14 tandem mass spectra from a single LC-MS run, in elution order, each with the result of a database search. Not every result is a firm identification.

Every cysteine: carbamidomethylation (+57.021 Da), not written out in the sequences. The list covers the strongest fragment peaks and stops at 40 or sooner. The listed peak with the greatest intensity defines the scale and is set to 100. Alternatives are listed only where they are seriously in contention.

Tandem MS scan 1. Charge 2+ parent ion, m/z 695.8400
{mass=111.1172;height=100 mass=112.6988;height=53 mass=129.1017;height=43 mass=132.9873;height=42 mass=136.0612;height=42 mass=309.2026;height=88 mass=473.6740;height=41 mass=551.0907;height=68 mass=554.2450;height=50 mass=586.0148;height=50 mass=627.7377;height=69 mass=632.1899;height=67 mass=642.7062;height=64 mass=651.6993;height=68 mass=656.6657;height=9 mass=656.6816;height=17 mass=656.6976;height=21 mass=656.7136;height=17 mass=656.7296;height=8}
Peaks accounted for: 554.2450 = y_5
Putative IDs:
- KALGCHAVVGYSE (possible)
Precursor neutral mass: 1389.665 Da

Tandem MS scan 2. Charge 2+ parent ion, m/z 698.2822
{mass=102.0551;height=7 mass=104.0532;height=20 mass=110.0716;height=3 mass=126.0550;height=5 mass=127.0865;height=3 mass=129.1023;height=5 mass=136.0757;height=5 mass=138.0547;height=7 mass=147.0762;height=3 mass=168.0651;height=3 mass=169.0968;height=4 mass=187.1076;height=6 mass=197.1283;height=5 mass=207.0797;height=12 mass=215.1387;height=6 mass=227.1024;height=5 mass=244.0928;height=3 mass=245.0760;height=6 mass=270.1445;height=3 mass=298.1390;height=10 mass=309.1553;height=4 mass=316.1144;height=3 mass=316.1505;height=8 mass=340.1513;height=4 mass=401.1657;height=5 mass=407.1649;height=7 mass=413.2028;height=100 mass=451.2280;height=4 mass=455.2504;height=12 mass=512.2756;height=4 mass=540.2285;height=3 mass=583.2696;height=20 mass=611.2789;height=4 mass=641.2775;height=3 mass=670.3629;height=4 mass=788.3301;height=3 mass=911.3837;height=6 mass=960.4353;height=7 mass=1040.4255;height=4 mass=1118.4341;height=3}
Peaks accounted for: 102.0551 = a_1, 104.0532 = imm M, 207.0797 = y_2, 215.1387 = a_2, 316.1144 = internal DEA, 340.1513 = b_3-H2O, 407.1649 = y_4, 540.2285 = b_5-H2O, 641.2775 = b_6-H2O, 788.3301 = b_7, 1118.4341 = b_10
Putative IDs:
- ELDEATESNEAMG (probable)
PTMs: none
Precursor error: -0.6 ppm
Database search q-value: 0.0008
Precursor neutral mass: 1394.550 Da

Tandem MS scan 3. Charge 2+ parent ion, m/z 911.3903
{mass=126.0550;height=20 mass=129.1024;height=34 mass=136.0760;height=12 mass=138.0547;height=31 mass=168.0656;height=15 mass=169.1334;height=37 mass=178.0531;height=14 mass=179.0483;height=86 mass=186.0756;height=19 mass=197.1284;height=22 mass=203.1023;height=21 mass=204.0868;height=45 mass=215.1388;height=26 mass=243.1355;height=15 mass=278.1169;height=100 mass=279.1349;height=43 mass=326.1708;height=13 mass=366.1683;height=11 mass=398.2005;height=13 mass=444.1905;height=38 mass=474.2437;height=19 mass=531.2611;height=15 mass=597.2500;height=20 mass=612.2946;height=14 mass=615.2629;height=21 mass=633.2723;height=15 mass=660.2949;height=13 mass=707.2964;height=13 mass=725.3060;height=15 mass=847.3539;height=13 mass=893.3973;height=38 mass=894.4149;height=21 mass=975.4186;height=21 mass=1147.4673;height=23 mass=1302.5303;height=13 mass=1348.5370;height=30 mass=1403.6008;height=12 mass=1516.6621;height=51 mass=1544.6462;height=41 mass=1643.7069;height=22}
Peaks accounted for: 179.0483 = y_1, 215.1388 = a_2, 243.1355 = b_2, 278.1169 = y_2, 474.2437 = y_4, 531.2611 = y_5, 847.3539 = b_8, 975.4186 = b_9, 1147.4673 = b_11, 1348.5370 = b_14, 1516.6621 = a_16, 1544.6462 = b_16, 1643.7069 = b_17
Putative IDs:
- LEGGKDSCQGDSGGPVVC (probable)
PTMs: only the fixed ones
Precursor error: -0.5 ppm
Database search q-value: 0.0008
Precursor neutral mass: 1820.766 Da

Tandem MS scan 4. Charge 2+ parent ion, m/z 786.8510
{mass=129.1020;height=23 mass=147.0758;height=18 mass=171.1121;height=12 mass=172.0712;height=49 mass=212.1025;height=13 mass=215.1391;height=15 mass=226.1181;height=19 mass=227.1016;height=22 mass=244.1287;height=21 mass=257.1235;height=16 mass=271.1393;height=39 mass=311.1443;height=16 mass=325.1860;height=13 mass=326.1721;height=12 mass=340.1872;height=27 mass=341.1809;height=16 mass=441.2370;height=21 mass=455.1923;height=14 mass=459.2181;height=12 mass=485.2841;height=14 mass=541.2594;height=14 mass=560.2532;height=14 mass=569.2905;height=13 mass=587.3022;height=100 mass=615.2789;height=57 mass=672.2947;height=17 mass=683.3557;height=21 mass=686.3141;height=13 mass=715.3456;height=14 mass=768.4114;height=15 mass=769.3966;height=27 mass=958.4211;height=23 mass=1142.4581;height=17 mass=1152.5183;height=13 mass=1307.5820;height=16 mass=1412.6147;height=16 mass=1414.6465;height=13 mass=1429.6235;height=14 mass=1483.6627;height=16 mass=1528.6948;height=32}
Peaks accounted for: 172.0712 = b_2, 271.1393 = b_3, 455.1923 = internal PPME, 615.2789 = y_6, 958.4211 = b_10, 1152.5183 = b_12, 1412.6147 = b_14
Putative IDs:
- GNVAGDSKNDPPMEAA (probable)
PTMs: none
Precursor error: -0.7 ppm
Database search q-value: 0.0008
Precursor neutral mass: 1571.687 Da

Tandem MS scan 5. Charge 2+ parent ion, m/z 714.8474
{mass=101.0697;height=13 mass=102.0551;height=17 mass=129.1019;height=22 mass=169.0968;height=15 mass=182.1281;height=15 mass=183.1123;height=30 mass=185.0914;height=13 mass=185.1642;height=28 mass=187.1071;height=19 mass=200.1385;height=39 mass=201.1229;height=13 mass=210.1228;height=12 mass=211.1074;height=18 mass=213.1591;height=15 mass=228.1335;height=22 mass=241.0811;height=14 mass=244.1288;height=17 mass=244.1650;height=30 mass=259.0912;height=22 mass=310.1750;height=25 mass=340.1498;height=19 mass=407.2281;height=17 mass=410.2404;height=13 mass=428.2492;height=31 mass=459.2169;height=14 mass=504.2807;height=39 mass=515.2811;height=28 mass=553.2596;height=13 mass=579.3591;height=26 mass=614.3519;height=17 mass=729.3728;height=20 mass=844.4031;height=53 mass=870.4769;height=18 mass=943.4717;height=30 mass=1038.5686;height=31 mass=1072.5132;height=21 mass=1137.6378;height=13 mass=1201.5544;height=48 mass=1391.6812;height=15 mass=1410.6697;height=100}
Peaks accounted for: 101.0697 = a_1, 102.0551 = imm E, 129.1019 = y_1-H2O, 169.0968 = internal VS-H2O, 185.0914 = internal SP, 187.1071 = internal VS, 200.1385 = a_2, 210.1228 = b_2-H2O, 211.1074 = b_2-NH3, 228.1335 = b_2, 241.0811 = internal EE-H2O, 244.1650 = y_2, 259.0912 = internal EE, 340.1498 = b_3-NH3, 410.2404 = y_4-H2O, 428.2492 = y_4, 515.2811 = y_5, 614.3519 = y_6, 729.3728 = y_7, 844.4031 = y_8, 943.4717 = y_9, 1072.5132 = y_10, 1201.5544 = y_11
Putative IDs:
- QVEEVDDVSPSPK (confident)
PTMs: none
Precursor error: +1.6 ppm
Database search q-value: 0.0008
Precursor neutral mass: 1427.680 Da

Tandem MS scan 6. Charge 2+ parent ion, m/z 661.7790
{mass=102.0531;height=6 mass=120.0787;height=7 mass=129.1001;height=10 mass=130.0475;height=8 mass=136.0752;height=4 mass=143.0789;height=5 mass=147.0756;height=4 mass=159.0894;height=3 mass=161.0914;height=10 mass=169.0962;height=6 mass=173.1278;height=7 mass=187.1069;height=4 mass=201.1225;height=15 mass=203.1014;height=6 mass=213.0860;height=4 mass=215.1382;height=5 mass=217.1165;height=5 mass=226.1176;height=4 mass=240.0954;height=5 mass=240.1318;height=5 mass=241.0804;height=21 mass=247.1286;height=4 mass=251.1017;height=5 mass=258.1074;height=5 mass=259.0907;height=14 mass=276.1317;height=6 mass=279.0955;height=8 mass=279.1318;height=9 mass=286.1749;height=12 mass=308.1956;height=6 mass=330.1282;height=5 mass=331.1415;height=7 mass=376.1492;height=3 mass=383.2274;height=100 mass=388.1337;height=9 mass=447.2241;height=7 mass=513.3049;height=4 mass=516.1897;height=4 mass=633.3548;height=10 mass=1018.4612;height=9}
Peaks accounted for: 102.0531 = a_1, 120.0787 = imm F, 130.0475 = b_1, 143.0789 = y_2-H2O, 161.0914 = y_2, 241.0804 = b_2-H2O, 259.0907 = b_2, 388.1337 = b_3, 516.1897 = b_4
Putative IDs:
- [Acetyl]-SEEQFGGDGAAAAA (probable)
PTMs: acetylation on the N-terminus
Precursor error: +0.9 ppm
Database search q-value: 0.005
Precursor neutral mass: 1321.543 Da

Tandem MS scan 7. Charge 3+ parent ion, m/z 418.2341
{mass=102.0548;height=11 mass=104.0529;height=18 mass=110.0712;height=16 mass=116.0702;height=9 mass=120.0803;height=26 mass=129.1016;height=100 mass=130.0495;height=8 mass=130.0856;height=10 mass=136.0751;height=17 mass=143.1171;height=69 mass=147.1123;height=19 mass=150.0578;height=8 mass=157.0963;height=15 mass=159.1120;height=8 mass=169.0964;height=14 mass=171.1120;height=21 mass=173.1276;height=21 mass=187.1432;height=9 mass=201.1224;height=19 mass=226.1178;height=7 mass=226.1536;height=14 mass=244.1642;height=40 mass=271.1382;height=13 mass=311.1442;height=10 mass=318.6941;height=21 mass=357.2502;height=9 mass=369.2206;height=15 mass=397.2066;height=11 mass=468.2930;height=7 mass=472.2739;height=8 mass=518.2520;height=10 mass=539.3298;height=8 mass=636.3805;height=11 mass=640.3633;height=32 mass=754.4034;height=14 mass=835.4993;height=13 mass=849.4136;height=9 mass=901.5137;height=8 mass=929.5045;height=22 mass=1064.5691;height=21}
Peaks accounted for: 102.0548 = imm E, 129.1016 = y_1-H2O, 130.0856 = y_1-NH3, 143.1171 = a_2, 147.1123 = y_1, 171.1120 = b_2, 226.1536 = y_2-H2O, 244.1642 = y_2, 357.2502 = y_3, 397.2066 = internal PADL, 472.2739 = y_4, 640.3633 = y_6, 754.4034 = y_7, 1064.5691 = y_10-H2O
Putative IDs:
- AVEAKNPADLPK (confident)
PTMs: none
Precursor error: -1.5 ppm
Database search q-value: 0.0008
Precursor neutral mass: 1251.680 Da

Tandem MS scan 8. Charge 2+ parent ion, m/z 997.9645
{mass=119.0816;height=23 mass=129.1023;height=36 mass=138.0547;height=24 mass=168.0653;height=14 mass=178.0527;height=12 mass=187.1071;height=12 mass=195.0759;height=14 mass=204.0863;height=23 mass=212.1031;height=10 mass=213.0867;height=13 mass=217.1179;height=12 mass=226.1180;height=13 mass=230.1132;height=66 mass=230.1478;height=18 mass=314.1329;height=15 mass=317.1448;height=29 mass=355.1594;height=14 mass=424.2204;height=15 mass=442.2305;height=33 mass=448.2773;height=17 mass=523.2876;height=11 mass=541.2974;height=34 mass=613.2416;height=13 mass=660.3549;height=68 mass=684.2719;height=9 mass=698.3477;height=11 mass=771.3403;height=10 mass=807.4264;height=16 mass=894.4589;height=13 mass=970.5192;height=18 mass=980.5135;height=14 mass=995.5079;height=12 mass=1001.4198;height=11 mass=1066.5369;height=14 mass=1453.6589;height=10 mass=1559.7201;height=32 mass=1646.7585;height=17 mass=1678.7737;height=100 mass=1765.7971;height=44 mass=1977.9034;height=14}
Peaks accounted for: 212.1031 = b_2-H2O, 213.0867 = b_2-NH3, 226.1180 = internal PGA, 230.1132 = b_2, 230.1478 = internal TK, 314.1329 = internal PDT, 317.1448 = b_3, 355.1594 = internal PGAE, 442.2305 = internal PDTK, 448.2773 = y_4, 541.2974 = internal PDTKV, 613.2416 = internal PGAEEE, 660.3549 = y_6, 807.4264 = y_7, 894.4589 = y_8, 995.5079 = y_9, 1066.5369 = y_10, 1453.6589 = y_13, 1678.7737 = y_16, 1765.7971 = y_17
Putative IDs:
- TQSPGAEEEATSFPDTKVT (confident)
PTMs: none
Precursor error: +1.4 ppm
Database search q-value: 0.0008
Precursor neutral mass: 1993.914 Da

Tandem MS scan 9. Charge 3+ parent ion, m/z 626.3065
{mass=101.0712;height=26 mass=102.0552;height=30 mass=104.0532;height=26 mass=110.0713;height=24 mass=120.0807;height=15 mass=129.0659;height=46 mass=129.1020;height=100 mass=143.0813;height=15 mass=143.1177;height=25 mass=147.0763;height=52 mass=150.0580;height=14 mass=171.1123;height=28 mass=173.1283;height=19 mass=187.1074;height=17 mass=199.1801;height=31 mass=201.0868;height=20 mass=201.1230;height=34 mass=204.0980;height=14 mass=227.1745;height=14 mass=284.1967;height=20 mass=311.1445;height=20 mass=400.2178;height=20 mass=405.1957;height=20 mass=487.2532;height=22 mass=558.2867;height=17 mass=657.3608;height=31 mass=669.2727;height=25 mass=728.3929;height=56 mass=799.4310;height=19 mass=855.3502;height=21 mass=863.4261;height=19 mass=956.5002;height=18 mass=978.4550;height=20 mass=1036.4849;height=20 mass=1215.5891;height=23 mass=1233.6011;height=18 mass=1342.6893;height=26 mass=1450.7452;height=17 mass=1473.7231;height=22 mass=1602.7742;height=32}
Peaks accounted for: 102.0552 = imm E, 104.0532 = imm M, 129.0659 = y_2-H2O, 143.1177 = a_2, 147.0763 = y_2, 171.1123 = b_2, 204.0980 = y_3, 400.2178 = b_9++, 657.3608 = b_7, 728.3929 = b_8, 799.4310 = b_9, 1342.6893 = b_14, 1473.7231 = b_15, 1602.7742 = b_16
Putative IDs:
- AVKSAEAAAEATKNMEAGAG (probable)
PTMs: none
Precursor error: -1.0 ppm
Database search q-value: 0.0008
Precursor neutral mass: 1875.898 Da

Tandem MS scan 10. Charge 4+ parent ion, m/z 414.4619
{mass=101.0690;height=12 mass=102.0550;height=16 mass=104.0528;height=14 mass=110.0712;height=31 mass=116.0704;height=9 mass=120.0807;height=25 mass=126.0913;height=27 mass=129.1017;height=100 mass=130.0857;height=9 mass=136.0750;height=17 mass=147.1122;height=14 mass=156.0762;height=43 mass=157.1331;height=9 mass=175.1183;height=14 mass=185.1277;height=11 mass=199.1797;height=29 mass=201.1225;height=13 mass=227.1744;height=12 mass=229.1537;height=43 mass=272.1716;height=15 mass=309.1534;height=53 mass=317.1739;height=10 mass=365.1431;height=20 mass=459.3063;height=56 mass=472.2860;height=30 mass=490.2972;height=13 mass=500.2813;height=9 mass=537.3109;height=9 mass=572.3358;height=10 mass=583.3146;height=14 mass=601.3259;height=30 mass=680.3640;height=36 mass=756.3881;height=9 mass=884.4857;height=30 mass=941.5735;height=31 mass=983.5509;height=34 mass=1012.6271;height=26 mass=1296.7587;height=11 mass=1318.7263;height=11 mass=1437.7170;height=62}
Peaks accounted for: 102.0550 = a_1, 110.0712 = imm H, 156.0762 = y_1, 756.3881 = y_6, 884.4857 = y_7, 983.5509 = y_8, 1437.7170 = y_12-NH3
Putative IDs:
- EAQDDLVKTKEELH (probable)
PTMs: none
Precursor error: -1.5 ppm
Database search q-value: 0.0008
Precursor neutral mass: 1653.818 Da

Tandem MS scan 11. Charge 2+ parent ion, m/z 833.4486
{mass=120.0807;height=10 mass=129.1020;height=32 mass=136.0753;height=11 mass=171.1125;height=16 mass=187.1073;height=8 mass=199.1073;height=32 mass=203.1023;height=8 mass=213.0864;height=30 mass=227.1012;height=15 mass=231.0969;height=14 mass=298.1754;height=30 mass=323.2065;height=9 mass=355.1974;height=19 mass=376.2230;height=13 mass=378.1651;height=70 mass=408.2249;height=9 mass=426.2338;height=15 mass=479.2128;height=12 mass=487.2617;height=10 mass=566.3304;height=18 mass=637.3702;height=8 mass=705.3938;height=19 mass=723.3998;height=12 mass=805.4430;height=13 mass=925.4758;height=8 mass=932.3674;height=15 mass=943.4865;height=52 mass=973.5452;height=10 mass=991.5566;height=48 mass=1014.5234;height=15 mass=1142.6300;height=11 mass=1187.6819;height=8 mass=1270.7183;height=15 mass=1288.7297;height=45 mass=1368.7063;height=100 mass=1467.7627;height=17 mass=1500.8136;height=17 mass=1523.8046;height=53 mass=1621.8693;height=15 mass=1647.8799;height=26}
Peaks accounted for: 120.0807 = imm F, 171.1125 = a_2, 199.1073 = b_2, 213.0864 = internal PD, 227.1012 = internal PE, 298.1754 = b_3, 323.2065 = internal PPK, 355.1974 = internal PEK, 378.1651 = y_3, 426.2338 = internal PEKA, 479.2128 = y_4, 566.3304 = internal PPKAAT, 705.3938 = b_7-H2O, 723.3998 = b_7, 925.4758 = y_9-H2O, 943.4865 = y_9, 1014.5234 = y_10, 1142.6300 = y_11, 1187.6819 = b_12, 1270.7183 = b_13-H2O, 1288.7297 = b_13, 1368.7063 = y_13, 1467.7627 = y_14, 1500.8136 = b_15
Putative IDs:
- TPVPEKAPPKAATPDF (confident)
PTMs: none
Precursor error: +3.2 ppm
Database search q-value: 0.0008
Precursor neutral mass: 1664.883 Da

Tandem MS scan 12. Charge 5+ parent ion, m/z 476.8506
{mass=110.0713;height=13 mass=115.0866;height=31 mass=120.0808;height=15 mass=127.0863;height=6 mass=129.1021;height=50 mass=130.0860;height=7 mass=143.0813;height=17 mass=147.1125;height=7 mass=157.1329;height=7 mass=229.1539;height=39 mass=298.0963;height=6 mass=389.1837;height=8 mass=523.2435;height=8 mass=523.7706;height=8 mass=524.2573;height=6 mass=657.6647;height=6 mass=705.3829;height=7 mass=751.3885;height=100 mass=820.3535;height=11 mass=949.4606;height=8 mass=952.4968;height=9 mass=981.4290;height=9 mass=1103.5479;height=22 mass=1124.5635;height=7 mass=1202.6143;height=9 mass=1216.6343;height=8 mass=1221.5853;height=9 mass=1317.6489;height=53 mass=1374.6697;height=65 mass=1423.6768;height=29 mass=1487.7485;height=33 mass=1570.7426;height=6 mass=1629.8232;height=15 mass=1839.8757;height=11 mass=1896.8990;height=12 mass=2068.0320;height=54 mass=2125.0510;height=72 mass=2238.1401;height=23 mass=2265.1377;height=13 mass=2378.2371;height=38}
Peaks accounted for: 110.0713 = imm H, 115.0866 = a_2, 143.0813 = b_2, 229.1539 = y_2, 298.0963 = internal HC, 389.1837 = y_3, 523.2435 = internal PKHC, 657.6647 = y_19+++, 751.3885 = y_6, 1570.7426 = y_15, 1629.8232 = b_18, 2068.0320 = y_20, 2125.0510 = y_21, 2238.1401 = y_22
Putative IDs:
- AALGPGSKKPEGAGHVGDPKHCPL (probable)
PTMs: only the fixed ones
Precursor error: +2.0 ppm
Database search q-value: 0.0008
Precursor neutral mass: 2379.217 Da

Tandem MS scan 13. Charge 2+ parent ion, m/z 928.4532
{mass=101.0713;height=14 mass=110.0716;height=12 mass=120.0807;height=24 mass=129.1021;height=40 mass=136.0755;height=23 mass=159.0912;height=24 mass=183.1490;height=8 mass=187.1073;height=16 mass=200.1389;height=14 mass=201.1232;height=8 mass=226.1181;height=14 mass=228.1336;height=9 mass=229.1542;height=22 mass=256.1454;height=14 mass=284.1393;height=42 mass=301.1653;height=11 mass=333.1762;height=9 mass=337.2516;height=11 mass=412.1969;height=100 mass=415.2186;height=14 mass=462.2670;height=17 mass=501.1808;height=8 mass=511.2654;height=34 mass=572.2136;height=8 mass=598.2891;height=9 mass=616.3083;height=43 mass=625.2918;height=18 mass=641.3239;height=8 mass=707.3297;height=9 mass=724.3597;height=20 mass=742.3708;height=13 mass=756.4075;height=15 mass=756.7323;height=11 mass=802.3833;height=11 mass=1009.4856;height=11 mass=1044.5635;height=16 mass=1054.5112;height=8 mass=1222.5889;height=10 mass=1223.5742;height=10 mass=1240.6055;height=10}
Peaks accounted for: 101.0713 = imm Q, 159.0912 = imm W, 187.1073 = y_2-H2O, 333.1762 = y_3, 412.1969 = internal PWQ, 511.2654 = internal PWQV, 616.3083 = y_5, 641.3239 = b_7, 724.3597 = b_8-H2O, 742.3708 = b_8, 802.3833 = y_6, 1054.5112 = b_11, 1222.5889 = b_12-H2O, 1223.5742 = b_12-NH3
Putative IDs:
- VVGGQEATPNTWPWQVS (probable)
PTMs: none
Precursor error: +1.0 ppm
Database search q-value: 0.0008
Precursor neutral mass: 1854.892 Da

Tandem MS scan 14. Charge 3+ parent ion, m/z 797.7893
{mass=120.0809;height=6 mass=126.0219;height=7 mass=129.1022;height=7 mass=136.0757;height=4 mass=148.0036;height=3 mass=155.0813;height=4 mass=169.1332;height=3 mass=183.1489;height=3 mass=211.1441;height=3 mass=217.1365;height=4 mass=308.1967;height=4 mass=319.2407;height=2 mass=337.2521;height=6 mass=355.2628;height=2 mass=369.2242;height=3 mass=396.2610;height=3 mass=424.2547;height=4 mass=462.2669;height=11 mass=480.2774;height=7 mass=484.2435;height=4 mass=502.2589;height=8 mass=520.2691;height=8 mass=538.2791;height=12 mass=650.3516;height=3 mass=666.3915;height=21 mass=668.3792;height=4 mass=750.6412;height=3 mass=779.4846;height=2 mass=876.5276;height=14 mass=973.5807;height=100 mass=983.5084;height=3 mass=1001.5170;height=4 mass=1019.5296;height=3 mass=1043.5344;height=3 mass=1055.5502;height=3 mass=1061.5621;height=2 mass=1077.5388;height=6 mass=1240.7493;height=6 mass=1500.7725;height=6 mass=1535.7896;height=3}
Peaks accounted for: 155.0813 = internal PG, 183.1489 = internal LP-CO, 211.1441 = internal LP, 217.1365 = a_2, 308.1967 = internal LPP, 369.2242 = y_3, 424.2547 = internal PGVGL, 462.2669 = internal PGLPP, 484.2435 = internal PELGS, 666.3915 = y_6, 668.3792 = b_7, 779.4846 = y_7, 876.5276 = y_8, 973.5807 = y_9, 1240.7493 = y_12
Putative IDs:
- IMPGVGLPELGSPGLPPLPSLPPR (probable)
PTMs: none
Precursor error: +2.7 ppm
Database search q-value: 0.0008
Precursor neutral mass: 2390.346 Da

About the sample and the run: The specimen is from Mus musculus. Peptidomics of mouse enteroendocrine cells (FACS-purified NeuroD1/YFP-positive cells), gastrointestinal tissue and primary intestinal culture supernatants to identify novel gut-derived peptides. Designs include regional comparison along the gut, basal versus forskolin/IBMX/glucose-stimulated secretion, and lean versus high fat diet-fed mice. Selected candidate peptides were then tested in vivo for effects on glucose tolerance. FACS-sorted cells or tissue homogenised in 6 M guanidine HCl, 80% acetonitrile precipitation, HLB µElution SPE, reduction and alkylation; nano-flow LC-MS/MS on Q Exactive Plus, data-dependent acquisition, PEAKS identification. Digestion: none; peptides measured without protease treatment.